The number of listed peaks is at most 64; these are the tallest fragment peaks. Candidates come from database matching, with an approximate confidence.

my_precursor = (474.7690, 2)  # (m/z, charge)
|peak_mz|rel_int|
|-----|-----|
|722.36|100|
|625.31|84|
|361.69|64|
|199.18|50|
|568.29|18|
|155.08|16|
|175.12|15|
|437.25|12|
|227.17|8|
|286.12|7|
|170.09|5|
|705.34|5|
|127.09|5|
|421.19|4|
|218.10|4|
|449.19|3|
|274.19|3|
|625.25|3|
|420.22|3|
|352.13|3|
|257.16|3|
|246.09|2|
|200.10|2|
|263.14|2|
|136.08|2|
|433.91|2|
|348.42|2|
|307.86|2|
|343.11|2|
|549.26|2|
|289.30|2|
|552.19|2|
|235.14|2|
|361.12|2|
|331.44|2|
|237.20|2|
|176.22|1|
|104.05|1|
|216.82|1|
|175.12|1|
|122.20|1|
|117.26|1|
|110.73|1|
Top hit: LLPGMYVR
Match confidence: 0.99
Monoisotopic mass: 947.5263 Da | Matched intensity: 90% | Bond coverage: 6 of 7 | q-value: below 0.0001 | Protein: Efflux transporter, RND family, MFP subunit (Fjoh_4463, A5FBF0) | Protein positions: 105-112 | Residues whose order the peaks leave open: none
Ions assigned:
104.05: Imm-M
127.09: internal-PG-CO
136.08: Imm-Y
155.08: internal-PG
175.12: y1
199.18: a2
227.17: b2
235.14: internal-YV-CO
257.16: y2-NH3
263.14: internal-YV
274.19: y2
286.12: internal-PGM
352.13: internal-GMY
361.69: y6^2
420.22: y3-NH3
437.25: y3
449.19: internal-PGMY
568.29: y4
625.31: y5
705.34: y6-NH3
722.36: y6

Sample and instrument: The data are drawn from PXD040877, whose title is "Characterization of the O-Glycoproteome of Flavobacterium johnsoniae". The sample was taken from Flavobacterium johnsoniae UW101. The sample: strain: UW101; extract: SDS-PAGE gel bands, trypsin digest. For digestion, trypsin was used. The experiment used Orbitrap Fusion Lumos as its mass spectrometer.